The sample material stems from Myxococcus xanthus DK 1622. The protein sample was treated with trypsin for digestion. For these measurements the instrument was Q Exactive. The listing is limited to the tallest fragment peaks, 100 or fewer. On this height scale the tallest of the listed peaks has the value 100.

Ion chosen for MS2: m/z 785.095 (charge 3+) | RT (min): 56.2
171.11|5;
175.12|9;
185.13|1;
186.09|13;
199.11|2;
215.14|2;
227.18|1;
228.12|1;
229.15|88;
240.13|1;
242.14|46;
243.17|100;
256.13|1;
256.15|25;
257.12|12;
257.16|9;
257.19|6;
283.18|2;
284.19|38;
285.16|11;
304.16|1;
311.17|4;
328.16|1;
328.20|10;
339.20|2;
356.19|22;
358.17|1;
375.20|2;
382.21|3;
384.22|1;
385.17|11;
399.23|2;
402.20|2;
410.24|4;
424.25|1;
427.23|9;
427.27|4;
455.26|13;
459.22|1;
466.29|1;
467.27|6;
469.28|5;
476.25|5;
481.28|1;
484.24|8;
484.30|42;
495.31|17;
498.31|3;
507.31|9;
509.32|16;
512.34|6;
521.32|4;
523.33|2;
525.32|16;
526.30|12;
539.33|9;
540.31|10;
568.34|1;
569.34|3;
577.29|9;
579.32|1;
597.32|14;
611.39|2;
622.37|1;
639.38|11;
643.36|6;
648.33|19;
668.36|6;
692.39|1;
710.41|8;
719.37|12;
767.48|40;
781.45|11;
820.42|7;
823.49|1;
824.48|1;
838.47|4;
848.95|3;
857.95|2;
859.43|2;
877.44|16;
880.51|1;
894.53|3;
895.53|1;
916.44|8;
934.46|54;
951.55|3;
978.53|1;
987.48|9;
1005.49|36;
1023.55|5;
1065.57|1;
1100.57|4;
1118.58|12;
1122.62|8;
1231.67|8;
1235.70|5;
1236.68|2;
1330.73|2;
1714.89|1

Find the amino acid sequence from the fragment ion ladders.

From precursor m/z 785.095 and charge 3+, the neutral mass comes to 2352.263 Da.

Reading the y ions from the C-terminus, with water plus a proton (19.018) as the start:
y1 175.12: +156.10 = R
y2 304.16: +129.04 = E
y3 375.20: +71.04 = A
y4 476.25: +101.05 = T
y5 577.29: +101.04 = T
y6 648.33: +71.04 = A
y7 719.37: +71.04 = A
y8 820.42: +101.05 = T
y9 877.44: +57.02 = G
y10 934.46: +57.02 = G
y11 1005.49: +71.03 = A
y12 1118.58: +113.09 = L/I
y13 1231.67: +113.09 = L/I
y14 1330.73: +99.06 = V
y ion 1714.89: +384.16 = residues left unassigned
Delta mass, final y ion to intact peptide (MH+): 638.38 = residues left unassigned

From the N-terminus, the b series, with one proton (1.007) as its origin:
b ion 186.09: +185.08 = a gap that may be A + N, or G + Q (this step gives no order)
b ion 285.16: +99.07 = V
b ion 356.19: +71.03 = A
b ion 455.26: +99.07 = V
b ion 526.30: +71.04 = A
b ion 639.38: +113.08 = L/I
b ion 1023.55: +384.17 = residues left unassigned
b ion 1122.62: +99.07 = V
b ion 1235.70: +113.08 = L/I

From these steps alone: [185.08]VAVAL[384.17]VLLAGGTAATTAER. I and L are not distinguished.

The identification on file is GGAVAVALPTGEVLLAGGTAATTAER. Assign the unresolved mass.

185.08 Da is GGA, whose residues add up to 185.080.
384.17 Da is PTGE, whose residues add up to 384.164.
Total: 2352.265 Da calculated, 2352.263 Da from the precursor.

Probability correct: 99%
Peak labels: 175.12 y1; 186.09 b3; 256.13 int. PTG; 257.16 a4; 285.16 b4; 304.16 y2; 328.20 a5; 356.19 b5; 358.17 y3-NH3; 375.20 y3; 385.17 int. PTGE; 402.20 y8-NH3++; 455.26 b6; 459.22 y4-NH3; 476.25 y4; 484.24 int. PTGEV; 526.30 b7; 577.29 y5; 597.32 int. PTGEVL; 639.38 b8; 648.33 y6; 719.37 y7; 820.42 y8; 848.95 y18-H2O++; 857.95 y18++; 859.43 y9-H2O; 877.44 y9; 916.44 y10-H2O; 934.46 y10; 987.48 y11-H2O; 1005.49 y11; 1023.55 b12; 1100.57 y12-H2O; 1118.58 y12; 1122.62 b13; 1231.67 y13; 1235.70 b14; 1330.73 y14; 1714.89 y18